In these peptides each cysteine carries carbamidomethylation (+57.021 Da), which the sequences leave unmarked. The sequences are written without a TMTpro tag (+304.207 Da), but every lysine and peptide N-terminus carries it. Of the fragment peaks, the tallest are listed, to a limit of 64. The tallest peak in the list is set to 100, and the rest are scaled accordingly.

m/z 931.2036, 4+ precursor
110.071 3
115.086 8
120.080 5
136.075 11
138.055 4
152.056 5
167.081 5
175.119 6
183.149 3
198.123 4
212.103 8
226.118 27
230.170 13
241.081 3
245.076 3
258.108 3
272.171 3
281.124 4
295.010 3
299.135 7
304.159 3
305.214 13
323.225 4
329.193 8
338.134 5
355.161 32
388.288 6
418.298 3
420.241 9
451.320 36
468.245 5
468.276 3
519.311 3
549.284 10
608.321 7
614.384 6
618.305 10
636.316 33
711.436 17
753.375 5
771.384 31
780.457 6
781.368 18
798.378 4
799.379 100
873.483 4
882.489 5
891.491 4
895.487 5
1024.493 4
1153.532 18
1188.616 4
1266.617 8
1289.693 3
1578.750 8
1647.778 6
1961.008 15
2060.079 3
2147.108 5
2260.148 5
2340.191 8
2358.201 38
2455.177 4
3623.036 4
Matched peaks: 451.320 [y1 +K], 614.384 [y2 +Y], 711.436 [y3 +P], 420.241 [b1 +D], 549.284 [b2 +E], 636.316 [b3 +S], 799.379 [b4 +Y], 1024.493 [b6 +PQ], 1153.532 [b7 +E], 1266.617 [b8 +L], 780.457 [y4-H3PO4], 895.487 [y5-H3PO4], 1961.008 [y15-H3PO4], 2060.079 [y16-H3PO4], 2147.108 [y17-H3PO4], 2358.201 [y19-H3PO4], 1578.750 [y25-NH3++], 618.305 [b3-H2O], 781.368 [b4-H2O], 2455.177 [b19-NH3], 608.321 [a3], 771.384 [a4], 198.123 [int. PQ-CO], 212.103 [int. PN], 226.118 [int. PQ], 258.108 [int. QE], 281.124 [int. PNS-H2O], 299.135 [int. PNS], 355.161 [int. PQE], 468.245 [int. PQEL], 120.080 [imm F], 136.075 [imm Y], 305.214 [whole tag]
Matches:
#1 DESYPQELPNSVSTYRPFGLGSDS[+79.9663]PYK: 0.95
Modified residues: phosphorylation on S24
Molecular formula: C151[13C]14H248N35[15N]4O56P
Cleavages seen: 10 of 26
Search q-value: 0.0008
Species: Mus musculus
Observed mass: 3720.785 Da

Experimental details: The sample material stems from Mus musculus. Sample conditions: material: chondrocytes; extract: phosphopeptide enriched (Fe-NTA); fraction: 09. The proteins were cleaved with trypsin. Instrument: Orbitrap Fusion Lumos.